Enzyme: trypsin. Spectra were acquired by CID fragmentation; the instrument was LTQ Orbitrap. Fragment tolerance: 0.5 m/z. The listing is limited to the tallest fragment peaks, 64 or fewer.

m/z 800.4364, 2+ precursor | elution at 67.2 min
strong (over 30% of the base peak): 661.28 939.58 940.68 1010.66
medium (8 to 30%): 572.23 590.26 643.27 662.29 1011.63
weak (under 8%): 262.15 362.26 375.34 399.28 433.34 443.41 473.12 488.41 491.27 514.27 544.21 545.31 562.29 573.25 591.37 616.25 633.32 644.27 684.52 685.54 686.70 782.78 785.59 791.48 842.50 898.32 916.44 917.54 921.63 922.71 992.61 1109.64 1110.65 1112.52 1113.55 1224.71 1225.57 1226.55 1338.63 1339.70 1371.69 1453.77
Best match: EVFDVAPGTPVLLDK
Conf.: confident
Mods: none
Molecular formula: C74H118N16O23
Calculated mass: 1598.8556 Da
Precursor error: +1.7 ppm
Bond coverage: 10 of 14
Neutral mass: 1598.858 Da
Residues whose order the peaks leave open: E1-V2, G8-T9, P10-V11, D14-K15
What each peak is: 262.15 (y2); 488.41 (y4); 684.52 (y6); 842.50 (y8); 939.58 (y9); 1010.66 (y10); 1109.64 (y11); 1224.71 (y12); 686.70 (y13(2+)); 491.27 (b4); 590.26 (b5); 661.28 (b6); 916.44 (b9); 1112.52 (b11); 1225.57 (b12); 1338.63 (b13); 921.63 (y9-H2O); 473.12 (b4-H2O); 572.23 (b5-H2O); 643.27 (b6-H2O); 562.29 (a5); 633.32 (a6); 791.48 (precursor-H2O(2+)); 573.25 (b5-H2O M+1); 591.37 (b5 M+1); 644.27 (b6-H2O M+1); 662.29 (b6 M+1); 685.54 (y6 M+1); 917.54 (b9 M+1); 922.71 (y9-H2O M+1); 940.68 (y9 M+1); 1011.63 (y10 M+1); 1110.65 (y11 M+1); 1113.55 (b11 M+1); 1226.55 (b12 M+1); 1339.70 (b13 M+1)